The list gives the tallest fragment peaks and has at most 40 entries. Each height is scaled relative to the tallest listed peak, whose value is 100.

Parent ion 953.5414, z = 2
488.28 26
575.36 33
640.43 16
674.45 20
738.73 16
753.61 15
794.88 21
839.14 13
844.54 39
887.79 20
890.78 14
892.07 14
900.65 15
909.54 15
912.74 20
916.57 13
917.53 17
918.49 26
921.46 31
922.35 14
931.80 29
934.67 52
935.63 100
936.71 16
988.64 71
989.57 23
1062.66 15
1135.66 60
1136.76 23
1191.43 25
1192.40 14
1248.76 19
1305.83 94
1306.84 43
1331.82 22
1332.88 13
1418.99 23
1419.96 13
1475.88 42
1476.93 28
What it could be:
- IGFLGLGLM(ox)GSGIVSN(deam)LLK (prob. 90%)
Mass error: +2.0 ppm
Backbone bonds with an ion: 8 of 18
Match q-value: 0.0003
From protein: Cytokine-like nuclear factor N-PAC (GLYR1, Q49A26)
Residues: 270-288
Protein's organism: Homo sapiens
Neutral mass: 1905.068 Da
Order not shown by the fragments: I1-L4, G5-L6, G10-S11, G12-I13, S15-K19
Ion assignments:
488.28 26 y4 or b5
575.36 33 y5
640.43 16 b7-H2O
674.45 20 y6
738.73 16 y15²⁺
753.61 15 b8-H2O
794.88 21 ?
839.14 13 ?
844.54 39 y8
887.79 20 ?
890.78 14 ?
892.07 14 ?
900.65 15 b9-H2O
909.54 15 ?
912.74 20 ?
916.57 13 ?
917.53 17 ?
918.49 26 b9
921.46 31 ?
922.35 14 ?
931.80 29 ?
934.67 52 ?
935.63 100 ?
936.71 16 ?
988.64 71 y10
989.57 23 y10 M+1
1062.66 15 b11
1135.66 60 y11
1136.76 23 y11 M+1
1191.43 25 ?
1192.40 14 ?
1248.76 19 y12
1305.83 94 y13
1306.84 43 y13 M+1
1331.82 22 b14
1332.88 13 b14 M+1
1418.99 23 y14 or b15
1419.96 13 ?
1475.88 42 y15
1476.93 28 y15 M+1

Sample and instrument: Sampled organism(s): Homo sapiens. Recorded for this sample: strain: HEK293T; material: cells; treatment: bait: MALAT1-targeting guide RNA; method: CARPID proximity labelling, LC-MS/MS. Proteins were cut into peptides with trypsin. Fragments were measured at unit resolution, so match them within 0.5 m/z.